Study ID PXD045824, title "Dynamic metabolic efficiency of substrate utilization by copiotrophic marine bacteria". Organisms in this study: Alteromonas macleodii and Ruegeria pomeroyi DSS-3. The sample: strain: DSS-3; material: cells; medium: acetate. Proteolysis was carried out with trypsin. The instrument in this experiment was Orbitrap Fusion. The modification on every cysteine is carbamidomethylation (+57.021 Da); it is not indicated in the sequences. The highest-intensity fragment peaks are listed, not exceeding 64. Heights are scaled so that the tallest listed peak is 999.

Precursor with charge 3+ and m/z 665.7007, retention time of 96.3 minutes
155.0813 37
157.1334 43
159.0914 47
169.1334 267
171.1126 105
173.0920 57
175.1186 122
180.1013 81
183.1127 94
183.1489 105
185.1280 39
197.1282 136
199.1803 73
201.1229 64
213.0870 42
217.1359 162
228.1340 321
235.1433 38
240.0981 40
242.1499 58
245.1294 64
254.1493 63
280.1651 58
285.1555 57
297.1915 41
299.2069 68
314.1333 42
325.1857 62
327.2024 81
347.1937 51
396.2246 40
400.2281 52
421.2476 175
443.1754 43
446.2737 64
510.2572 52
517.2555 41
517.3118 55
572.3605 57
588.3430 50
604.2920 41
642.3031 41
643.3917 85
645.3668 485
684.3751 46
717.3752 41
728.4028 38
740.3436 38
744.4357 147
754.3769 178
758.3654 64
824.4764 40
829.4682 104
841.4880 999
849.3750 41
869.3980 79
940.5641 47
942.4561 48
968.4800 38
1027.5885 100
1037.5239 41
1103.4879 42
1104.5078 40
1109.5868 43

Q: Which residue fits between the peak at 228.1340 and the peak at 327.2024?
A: The interval measures 99.0684 and matches valine (V), residue mass 99.0684.

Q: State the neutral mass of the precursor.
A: Take the m/z, subtract 1.00728, multiply what remains by 3, and you get 1994.080 Da.

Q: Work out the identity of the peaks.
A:
| m/z | ion |
|---|---|
| 175.1186 | y1+ +R |
| 446.2737 | y4+ +TLG |
| 517.3118 | y5+ +A |
| 588.3430 | y6+ +A |
| 645.3668 | y7+ +G |
| 744.4357 | y8+ +V |
| 841.4880 | y9+ +P |
| 421.2476 | y9++ |
| 940.5641 | y10+ +V |
| 1027.5885 | y11+ +S |
| 228.1340 | b3+ +GAV |
| 327.2024 | b4+ +V |
| 758.3654 | b9+ |
| 1037.5239 | b12-H2O+ |
| 299.2069 | a4+ |
| 155.0813 | internal-GP |
| 169.1334 | internal-VP-CO |
| 171.1126 | internal-AV |
| 173.0920 | internal-AT |
| 183.1127 | internal-VT-H2O |
| 197.1282 | internal-VP |
| 201.1229 | internal-VT |
| 254.1493 | internal-PVG |
| 325.1857 | internal-GGPI |
| 396.2246 | internal-PVGAA |

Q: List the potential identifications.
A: GAVVTDTGGPISVPVGAATLGR
Match probability: 0.99
Probable co-eluting peptide: LM[Oxidation]PDTESAYVDPFYAEK, charge 3, m/z 664.63; its peaks: y3+ 347.1937, y4+ 510.2572, y6+ 754.3769, y7+ 869.3980